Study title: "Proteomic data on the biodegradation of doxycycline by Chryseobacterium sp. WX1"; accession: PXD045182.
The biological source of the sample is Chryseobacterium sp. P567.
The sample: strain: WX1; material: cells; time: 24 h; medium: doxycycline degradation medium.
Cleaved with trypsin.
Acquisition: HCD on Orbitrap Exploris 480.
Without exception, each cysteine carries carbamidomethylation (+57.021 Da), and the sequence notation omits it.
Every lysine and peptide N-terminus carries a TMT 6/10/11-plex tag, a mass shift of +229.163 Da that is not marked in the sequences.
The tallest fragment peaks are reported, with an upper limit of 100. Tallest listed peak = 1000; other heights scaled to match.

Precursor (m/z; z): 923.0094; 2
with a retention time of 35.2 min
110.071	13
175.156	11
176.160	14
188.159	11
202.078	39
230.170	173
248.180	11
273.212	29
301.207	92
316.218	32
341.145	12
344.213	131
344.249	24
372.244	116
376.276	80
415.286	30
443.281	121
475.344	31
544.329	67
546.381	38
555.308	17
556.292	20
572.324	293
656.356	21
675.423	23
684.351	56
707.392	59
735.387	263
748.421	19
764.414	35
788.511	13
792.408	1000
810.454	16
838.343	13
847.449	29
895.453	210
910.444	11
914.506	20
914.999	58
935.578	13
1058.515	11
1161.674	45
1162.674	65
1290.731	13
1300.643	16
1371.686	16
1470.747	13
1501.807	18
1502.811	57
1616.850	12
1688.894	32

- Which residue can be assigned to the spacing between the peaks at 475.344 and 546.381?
  Subtraction gives 71.037, which matches the residue mass of alanine (A) (71.037).

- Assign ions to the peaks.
  376.276 -> y1 +K | 475.344 -> y2 +V | 546.381 -> y3 +A | 675.423 -> y4 +Q[Deamidated] | 788.511 -> y5 +L | 935.578 -> y6 +F | 1161.674 -> y8 +PE | 1501.807 -> y11 +PNE | 344.213 -> b1 +N | 555.308 -> b3 +PN | 684.351 -> b4 +E | 910.444 -> b6 +PE | 316.218 -> a1 | 656.356 -> a4 | 914.506 -> precursor-NH3++ | 341.145 -> internal PNE | 230.170 -> cleaved tag

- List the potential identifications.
  NPNEPEFLQ[Deamidated]AVK
Estimated confidence: 99%